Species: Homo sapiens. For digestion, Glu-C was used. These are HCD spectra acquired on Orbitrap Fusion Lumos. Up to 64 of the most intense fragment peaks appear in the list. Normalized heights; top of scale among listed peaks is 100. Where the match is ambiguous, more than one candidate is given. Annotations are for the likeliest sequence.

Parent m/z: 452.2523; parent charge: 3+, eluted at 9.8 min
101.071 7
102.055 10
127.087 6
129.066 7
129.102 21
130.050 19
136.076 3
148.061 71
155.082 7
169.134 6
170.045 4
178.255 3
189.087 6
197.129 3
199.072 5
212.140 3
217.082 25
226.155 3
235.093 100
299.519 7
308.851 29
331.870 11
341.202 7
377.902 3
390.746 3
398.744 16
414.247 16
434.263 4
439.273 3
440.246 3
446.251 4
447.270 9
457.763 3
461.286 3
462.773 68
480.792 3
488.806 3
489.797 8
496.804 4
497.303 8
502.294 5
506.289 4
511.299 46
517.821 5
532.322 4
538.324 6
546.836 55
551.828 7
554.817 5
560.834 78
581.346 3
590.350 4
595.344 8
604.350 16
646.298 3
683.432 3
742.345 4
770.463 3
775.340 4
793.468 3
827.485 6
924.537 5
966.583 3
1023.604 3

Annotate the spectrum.
148.061: y1 +E, 235.093: y2 +S, 129.066: b2 +GA, 683.432: b7, 770.463: b8 +S, 827.485: b9 +G, 414.247: b9++, 924.537: b10 +P, 462.773: b10++, 511.299: b11++ +P, 560.834: b12++ +V, 604.350: b13++ +S, 130.050: y1-H2O, 217.082: y2-H2O, 502.294: b11-H2O++, 551.828: b12-H2O++, 595.344: b13-H2O++, 101.071: a2, 446.251: p-H2O+++, 127.087: internal-GP-CO, 155.082: internal-GP, 169.134: internal-PV-CO, 197.129: internal-PV, 102.055: imm E

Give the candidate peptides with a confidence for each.
GAAKRKASGPPVSE
Posterior probability: 0.99